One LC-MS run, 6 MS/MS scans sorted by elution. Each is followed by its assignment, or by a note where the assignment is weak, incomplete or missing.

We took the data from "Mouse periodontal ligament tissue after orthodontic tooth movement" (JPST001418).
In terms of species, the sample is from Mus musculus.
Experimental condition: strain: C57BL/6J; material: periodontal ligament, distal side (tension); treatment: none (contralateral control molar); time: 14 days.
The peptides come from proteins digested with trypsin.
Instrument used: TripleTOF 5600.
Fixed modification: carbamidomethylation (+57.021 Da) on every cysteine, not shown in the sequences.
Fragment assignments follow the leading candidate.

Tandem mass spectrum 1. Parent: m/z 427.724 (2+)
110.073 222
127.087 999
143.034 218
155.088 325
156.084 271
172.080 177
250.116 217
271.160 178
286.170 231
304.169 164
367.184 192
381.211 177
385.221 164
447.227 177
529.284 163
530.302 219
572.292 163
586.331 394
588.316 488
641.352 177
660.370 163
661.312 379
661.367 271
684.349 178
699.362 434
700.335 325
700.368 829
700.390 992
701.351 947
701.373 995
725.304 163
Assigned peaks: no assignments
Likeliest peptide: unidentified
Precursor neutral mass: 853.433 Da

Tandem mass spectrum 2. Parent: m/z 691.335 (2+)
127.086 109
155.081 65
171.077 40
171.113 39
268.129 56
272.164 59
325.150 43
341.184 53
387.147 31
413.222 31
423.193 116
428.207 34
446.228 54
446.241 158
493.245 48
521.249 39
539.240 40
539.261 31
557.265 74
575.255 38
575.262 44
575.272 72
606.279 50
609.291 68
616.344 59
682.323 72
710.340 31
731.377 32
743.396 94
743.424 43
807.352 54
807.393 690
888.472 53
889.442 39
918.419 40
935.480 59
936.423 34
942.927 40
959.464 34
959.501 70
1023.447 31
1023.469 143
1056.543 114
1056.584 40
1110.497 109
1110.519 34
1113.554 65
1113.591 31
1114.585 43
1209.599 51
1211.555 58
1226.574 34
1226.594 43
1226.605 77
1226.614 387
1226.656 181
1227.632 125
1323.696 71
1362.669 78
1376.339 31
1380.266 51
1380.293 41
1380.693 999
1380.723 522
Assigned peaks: {"423.193": "y3", "609.291": "y5", "710.340": "y6", "807.393": "y7", "936.423": "y8", "1023.469": "y9", "1110.497": "y10", "1211.555": "y11", "606.279": "y11++", "171.113": "b2", "272.164": "b3", "446.228": "b5", "575.262": "b6", "959.464": "b10", "743.396": "y7-CH4SO", "918.419": "y8-H2O", "341.184": "b4-H2O", "428.207": "b5-H2O", "557.265": "b6-H2O", "682.323": "precursor-H2O++"}
Likeliest peptide: GLTSSEPTSVM[+15.9949]EK, probable
Precursor neutral mass: 1380.655 Da

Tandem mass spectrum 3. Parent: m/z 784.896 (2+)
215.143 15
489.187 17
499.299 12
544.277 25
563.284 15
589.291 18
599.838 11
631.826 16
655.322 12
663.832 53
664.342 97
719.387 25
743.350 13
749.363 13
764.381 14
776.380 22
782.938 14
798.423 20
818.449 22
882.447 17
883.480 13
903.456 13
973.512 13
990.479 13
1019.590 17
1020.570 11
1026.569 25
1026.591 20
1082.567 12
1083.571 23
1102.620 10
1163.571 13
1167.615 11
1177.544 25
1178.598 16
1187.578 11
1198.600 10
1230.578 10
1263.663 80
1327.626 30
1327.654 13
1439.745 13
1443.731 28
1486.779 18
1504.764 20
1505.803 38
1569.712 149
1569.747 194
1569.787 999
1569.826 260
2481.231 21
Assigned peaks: {"563.284": "y5", "719.387": "y6", "882.447": "y7", "1082.567": "y9", "663.832": "y11++", "1439.745": "y12", "818.449": "y7-CH4SO", "655.322": "y11-NH3++", "776.380": "precursor-NH3++"}
Likeliest peptide: EIPM[+15.9949]TVYRPAM[+15.9949]TK, probable
Precursor neutral mass: 1567.777 Da

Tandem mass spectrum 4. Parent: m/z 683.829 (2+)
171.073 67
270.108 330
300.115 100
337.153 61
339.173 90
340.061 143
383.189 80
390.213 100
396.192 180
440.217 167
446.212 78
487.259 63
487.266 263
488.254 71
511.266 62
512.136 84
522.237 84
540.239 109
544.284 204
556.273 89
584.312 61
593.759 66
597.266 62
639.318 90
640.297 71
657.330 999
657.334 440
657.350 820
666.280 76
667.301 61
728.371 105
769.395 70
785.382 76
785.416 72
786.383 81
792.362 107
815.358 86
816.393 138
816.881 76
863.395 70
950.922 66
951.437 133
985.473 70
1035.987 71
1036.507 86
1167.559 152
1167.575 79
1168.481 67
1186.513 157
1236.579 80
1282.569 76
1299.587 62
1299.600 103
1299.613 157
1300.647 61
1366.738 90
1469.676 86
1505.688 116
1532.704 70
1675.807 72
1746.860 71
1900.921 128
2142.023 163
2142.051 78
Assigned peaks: no assignments
Likeliest peptide: none found
Precursor neutral mass: 1365.643 Da

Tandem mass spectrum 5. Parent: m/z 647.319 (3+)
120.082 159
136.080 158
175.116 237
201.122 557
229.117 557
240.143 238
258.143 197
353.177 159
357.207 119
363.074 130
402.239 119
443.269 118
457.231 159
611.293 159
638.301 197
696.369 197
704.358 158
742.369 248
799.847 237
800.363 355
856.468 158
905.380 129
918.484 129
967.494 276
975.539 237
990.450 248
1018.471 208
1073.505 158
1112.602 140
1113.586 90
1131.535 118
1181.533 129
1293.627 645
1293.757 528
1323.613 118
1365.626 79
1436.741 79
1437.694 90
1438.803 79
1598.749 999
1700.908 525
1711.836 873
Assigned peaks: {"175.116": "y1", "742.369": "y12++", "1598.749": "y13", "1711.836": "y14", "229.117": "b2", "457.231": "b4", "201.122": "a2", "120.082": "imm(F)"}
Likeliest peptide: IDLDRDGIISMHDFHR, unlikely
Precursor neutral mass: 1938.935 Da

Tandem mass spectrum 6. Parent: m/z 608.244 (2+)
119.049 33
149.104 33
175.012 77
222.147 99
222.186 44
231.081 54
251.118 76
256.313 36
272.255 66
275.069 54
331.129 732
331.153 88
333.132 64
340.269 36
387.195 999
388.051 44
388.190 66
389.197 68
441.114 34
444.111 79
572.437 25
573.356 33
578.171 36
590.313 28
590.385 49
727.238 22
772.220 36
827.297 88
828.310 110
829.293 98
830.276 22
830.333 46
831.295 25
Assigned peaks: {"387.195": "y3", "829.293": "b6"}
Likeliest peptide: HM[+15.9949]EDYHPDR, unlikely
Precursor neutral mass: 1214.473 Da